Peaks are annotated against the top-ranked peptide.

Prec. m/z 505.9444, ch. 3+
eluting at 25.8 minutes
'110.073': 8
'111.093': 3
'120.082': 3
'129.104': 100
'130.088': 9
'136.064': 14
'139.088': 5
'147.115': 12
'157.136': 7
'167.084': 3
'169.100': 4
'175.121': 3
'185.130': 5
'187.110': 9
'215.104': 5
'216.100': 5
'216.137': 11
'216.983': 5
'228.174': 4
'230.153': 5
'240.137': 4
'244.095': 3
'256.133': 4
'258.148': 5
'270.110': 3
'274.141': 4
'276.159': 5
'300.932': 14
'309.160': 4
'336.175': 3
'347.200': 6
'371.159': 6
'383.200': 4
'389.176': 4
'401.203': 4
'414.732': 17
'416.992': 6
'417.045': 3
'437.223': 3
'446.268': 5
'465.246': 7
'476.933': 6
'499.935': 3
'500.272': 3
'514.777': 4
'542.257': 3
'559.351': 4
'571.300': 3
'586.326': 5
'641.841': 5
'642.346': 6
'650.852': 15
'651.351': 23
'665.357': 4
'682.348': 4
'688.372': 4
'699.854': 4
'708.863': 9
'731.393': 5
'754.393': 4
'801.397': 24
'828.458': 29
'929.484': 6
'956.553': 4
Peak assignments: 129.104 -> y1-H2O, 130.088 -> y1-NH3, 147.115 -> y1, 216.137 -> b2, 258.148 -> y2-H2O, 270.110 -> PGD internal, 276.159 -> y2, 336.175 -> b6-NH3(2+), 347.200 -> y3, 383.200 -> PGDI internal, 414.732 -> y8(2+), 446.268 -> y4, 476.933 -> y13(3+), 499.935 -> parent-H2O(3+), 500.272 -> parent-NH3(3+), 542.257 -> b5-H2O, 559.351 -> y5, 586.326 -> y11(2+), 641.841 -> y12-H2O(2+), 642.346 -> y12-H2O(2+)+i, 650.852 -> y12(2+), 651.351 -> y12(2+)+i, 688.372 -> b6, 731.393 -> y7, 828.458 -> y8, 956.553 -> y9
Candidate peptides:
* SKENTKPGDIVAEK (0.99)
Formula: C64H110N18O24; Calculated monoisotopic mass: 1514.7940 Da; Mass error: +11.4 ppm; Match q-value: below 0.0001; Measured neutral mass: 1514.811 Da

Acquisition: Conditions of this sample: material: bacterial cells; medium: meat simulation medium; time: exponential growth phase. Digestion of the proteins employed trypsin. For these measurements the instrument was Q Exactive HF-X and fragmentation was done by HCD.